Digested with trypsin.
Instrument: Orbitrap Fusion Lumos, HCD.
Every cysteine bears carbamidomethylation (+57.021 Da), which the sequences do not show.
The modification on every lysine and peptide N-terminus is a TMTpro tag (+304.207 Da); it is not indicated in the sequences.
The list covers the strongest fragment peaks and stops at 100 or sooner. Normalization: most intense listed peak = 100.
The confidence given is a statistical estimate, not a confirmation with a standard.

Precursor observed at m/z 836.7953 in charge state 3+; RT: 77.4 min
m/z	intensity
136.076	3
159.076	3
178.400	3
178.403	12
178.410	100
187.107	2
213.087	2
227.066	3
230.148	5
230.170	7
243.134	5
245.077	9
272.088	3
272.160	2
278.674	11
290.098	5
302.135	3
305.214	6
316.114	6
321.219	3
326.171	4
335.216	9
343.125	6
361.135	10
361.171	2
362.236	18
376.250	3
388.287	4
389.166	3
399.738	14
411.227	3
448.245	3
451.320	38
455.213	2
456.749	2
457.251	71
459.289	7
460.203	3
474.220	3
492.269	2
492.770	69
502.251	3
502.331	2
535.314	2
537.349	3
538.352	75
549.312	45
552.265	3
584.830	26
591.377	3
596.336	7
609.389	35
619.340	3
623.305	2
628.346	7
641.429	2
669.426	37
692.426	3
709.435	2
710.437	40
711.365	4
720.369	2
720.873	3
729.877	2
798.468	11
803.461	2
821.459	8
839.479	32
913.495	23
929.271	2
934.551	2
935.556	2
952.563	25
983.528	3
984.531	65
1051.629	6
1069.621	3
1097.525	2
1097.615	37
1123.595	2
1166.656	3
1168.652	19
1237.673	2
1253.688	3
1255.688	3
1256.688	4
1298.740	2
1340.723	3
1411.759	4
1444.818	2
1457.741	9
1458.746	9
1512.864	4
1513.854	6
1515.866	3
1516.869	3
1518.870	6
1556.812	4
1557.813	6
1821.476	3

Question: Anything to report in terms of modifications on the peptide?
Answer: Nope.

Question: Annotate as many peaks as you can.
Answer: 159.076 int(AS) | 227.066 int(ED-H2O) | 243.134 int(IE) | 245.077 int(ED) | 272.088 int(SSD-H2O) | 272.160 int(IAS) | 290.098 int(SSD) | 302.135 int(SDV) | 305.214 intact tag | 316.114 int(EDA) | 361.135 int(ASSD) | 362.236 b1 | 389.166 int(SSDV) | 451.320 y1 | 455.213 int(PIED) | 459.289 b2 | 538.352 y2 | 552.265 int(PPIED) | 591.377 y3-H2O | 609.389 y3 | 623.305 int(PPIEDA) | 641.429 a4 | 669.426 b4 | 692.426 y4-H2O | 710.437 y4 | 798.468 b5 | 839.479 y5 | 913.495 b6 | 934.551 y6-H2O | 935.556 y6-H2O iso1 | 952.563 y6 | 984.531 b7 | 1051.629 y7 | 1069.621 a8 | 1097.615 b8 | 1166.656 y8 | 1168.652 b9 | 1237.673 b10-H2O | 1253.688 y9 | 1255.688 b10 | 1256.688 b10 iso1 | 1340.723 y10 | 1411.759 y11 | 1457.741 b12 | 1458.746 b12 iso1 | 1556.812 b13 | 1557.813 b13 iso1

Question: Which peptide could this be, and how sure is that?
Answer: GPPIEDAIASSDVLETASK - 0.99

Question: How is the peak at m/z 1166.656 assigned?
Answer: m/z 1166.656 = y8; the last 8 residues (DVLETASK), charge 1+.